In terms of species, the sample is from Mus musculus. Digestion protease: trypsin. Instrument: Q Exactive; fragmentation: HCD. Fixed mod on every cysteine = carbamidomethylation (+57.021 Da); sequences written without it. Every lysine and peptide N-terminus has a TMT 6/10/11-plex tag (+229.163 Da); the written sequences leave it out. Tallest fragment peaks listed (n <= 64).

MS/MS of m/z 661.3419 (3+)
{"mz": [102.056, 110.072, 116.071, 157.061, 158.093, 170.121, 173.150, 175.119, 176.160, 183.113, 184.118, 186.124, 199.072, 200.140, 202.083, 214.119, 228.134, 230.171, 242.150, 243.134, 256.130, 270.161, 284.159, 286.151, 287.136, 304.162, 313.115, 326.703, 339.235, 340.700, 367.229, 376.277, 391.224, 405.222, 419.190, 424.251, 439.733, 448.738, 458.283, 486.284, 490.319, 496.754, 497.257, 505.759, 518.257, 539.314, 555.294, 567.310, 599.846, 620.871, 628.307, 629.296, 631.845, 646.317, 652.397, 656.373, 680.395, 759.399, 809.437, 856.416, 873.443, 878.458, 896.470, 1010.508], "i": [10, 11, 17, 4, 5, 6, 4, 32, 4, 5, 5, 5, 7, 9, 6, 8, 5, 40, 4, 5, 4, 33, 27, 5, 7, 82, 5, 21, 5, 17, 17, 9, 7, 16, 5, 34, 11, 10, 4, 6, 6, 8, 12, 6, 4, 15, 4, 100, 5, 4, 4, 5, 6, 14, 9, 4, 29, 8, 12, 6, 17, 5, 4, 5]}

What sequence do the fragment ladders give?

The precursor's neutral mass is 1981.004 Da, given m/z 661.3419 and charge 3+.

y series, read from the C-terminus, starting from water plus a proton (19.018):
y1 175.119: +156.101 = R
y2 304.162: +129.043 = E
y3 419.190: +115.028 = D
y4 518.257: +99.067 = V
y5 646.317: +128.060 = Q
y6 759.399: +113.082 = L/I
y7 873.443: +114.044 = N
Between the last y ion and the whole peptide (MH+): 1108.57 = an unread stretch

b ions: N-terminus first, starting mass one proton (1.007):
b1 367.229: +366.222 = H with the terminal +229.16
b2 424.251: +57.022 = G
b3 567.310: +143.059 = E(+14.02)
b4 680.395: +113.085 = L/I
b5 809.437: +129.042 = E
b6 896.470: +87.033 = S
b7 1010.508: +114.038 = N

The complement of y 873.443 lies 99.07 from b 1010.508: V

It matches HGE[+14.0157]IESNVNLQVDER, which is 1981.007 Da by calculation. Telling L from I takes more than these masses.

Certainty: high, 90%
Fragment ions: imm E at 102.06 | imm H at 110.07 | y1-NH3 at 158.09 | y1 at 175.12 | b1^2+ at 184.12 | internal-NV-CO at 186.12 | internal-NL-CO at 200.14 | internal-SN at 202.08 | internal-NV at 214.12 | internal-NL at 228.13 | whole tag at 230.17 | internal-LQ at 242.15 | internal-IE at 243.13 | b3^2+ at 284.16 | y2-H2O at 286.15 | y2-NH3 at 287.14 | y2 at 304.16 | a1 at 339.24 | b4^2+ at 340.70 | b1 at 367.23 | b5^2+ at 405.22 | y3 at 419.19 | b2 at 424.25 | b6-H2O^2+ at 439.73 | b6^2+ at 448.74 | b7-H2O^2+ at 496.75 | b7^2+ at 505.76 | y4 at 518.26 | a3 at 539.31 | b8^2+ at 555.29 | b3 at 567.31 | y5-H2O at 628.31 | y5-NH3 at 629.30 | y5 at 646.32 | a4 at 652.40 | b4 at 680.40 | y6 at 759.40 | b5 at 809.44 | y7-NH3 at 856.42 | y7 at 873.44 | b6-H2O at 878.46 | b6 at 896.47 | b7 at 1010.51